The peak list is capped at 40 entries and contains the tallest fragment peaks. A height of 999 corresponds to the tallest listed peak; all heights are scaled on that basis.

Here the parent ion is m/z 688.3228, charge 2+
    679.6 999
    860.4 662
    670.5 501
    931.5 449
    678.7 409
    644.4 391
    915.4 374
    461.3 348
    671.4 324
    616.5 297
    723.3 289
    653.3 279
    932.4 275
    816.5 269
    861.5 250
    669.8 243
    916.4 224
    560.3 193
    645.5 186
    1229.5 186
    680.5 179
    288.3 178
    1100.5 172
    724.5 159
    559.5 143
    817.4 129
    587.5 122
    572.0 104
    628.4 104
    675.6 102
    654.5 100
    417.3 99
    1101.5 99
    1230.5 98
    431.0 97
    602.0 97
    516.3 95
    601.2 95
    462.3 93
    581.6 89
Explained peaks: 461.3 y4, 560.3 y5 +V, 723.3 y6 +Y, 860.4 y7 +H, 431.0 y7²⁺, 931.5 y8 +A, 559.5 y9²⁺ +W, 616.5 y11²⁺ +GG, 516.3 b6, 653.3 b7 +H, 816.5 b8 +Y, 915.4 b9 +V, 1100.5 b11 +GQ, 1229.5 b12 +E, 679.6 parent-H2O²⁺, 462.3 y4+i, 654.5 b7+i, 724.5 y6+i, 817.4 b8+i, 861.5 y7+i, 916.4 b9+i, 932.4 y8+i, 1101.5 b11+i, 1230.5 b12+i
Peptide candidates:
#1 SGGGWAHYVGQEK 99%
Chemical formula: C61H86N18O19
Precursor mass error: -0.4 ppm
Explained intensity: 66%
Bonds covered: 9 of 12
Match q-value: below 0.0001
Residues the ladder does not order: S1-G2, G10-Q11

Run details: The study's record names Bathymodiolus thermophilus and Bathymodiolus azoricus. Proteolytic enzyme: trypsin. MS2 resolution: low (0.5 m/z tolerance).